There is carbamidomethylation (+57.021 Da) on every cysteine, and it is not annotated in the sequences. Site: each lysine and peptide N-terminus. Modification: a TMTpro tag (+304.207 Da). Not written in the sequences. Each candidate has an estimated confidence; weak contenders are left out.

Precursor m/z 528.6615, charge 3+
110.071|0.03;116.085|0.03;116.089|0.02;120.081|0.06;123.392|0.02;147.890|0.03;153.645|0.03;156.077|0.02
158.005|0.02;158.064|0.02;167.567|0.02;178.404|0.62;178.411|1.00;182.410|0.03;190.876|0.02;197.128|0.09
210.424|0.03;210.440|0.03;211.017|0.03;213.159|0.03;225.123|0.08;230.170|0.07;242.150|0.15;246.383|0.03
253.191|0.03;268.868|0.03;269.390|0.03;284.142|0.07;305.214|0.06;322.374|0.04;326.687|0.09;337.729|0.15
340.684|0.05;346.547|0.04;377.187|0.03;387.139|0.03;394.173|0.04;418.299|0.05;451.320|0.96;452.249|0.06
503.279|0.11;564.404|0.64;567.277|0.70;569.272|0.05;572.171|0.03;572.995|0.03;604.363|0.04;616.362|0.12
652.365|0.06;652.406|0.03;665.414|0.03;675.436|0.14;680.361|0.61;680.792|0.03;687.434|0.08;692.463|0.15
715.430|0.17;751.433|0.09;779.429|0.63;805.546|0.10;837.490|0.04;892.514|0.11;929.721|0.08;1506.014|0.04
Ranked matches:
* M(ox)DLVLQLK, probability 99%
Mods: oxidation on M1 | Elemental formula: C59[13C]14H128N12[15N]4O19S | Bond coverage: 7 of 7 | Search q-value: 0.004 | Measured neutral mass: 1582.963 Da
What each peak is: 451.320 = y1, 564.404 = y2, 692.463 = y3, 805.546 = y4, 452.249 = b1, 567.277 = b2, 680.361 = b3, 779.429 = b4, 892.514 = b5, 675.436 = y3-NH3, 503.279 = b2-CH4SO, 616.362 = b3-CH4SO, 715.430 = b4-CH4SO, 652.365 = a3, 751.433 = a4, 213.159 = int LV, 242.150 = int LQ, 305.214 = cleaved tag

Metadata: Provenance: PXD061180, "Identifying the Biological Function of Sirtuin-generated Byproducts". The sample derives from Homo sapiens. Conditions of this sample: strain: HCT116; material: cell lysate; extract: soluble fraction after 48-58 °C heat gradient; multiplexed treatments: water control, O-acetyl-ADP-ribose, ADP-ribose, nicotinamide, NAD, AMP (1 mM each). Protein cleavage by trypsin. Acquisition details: instrument Orbitrap Fusion Lumos, fragmentation HCD.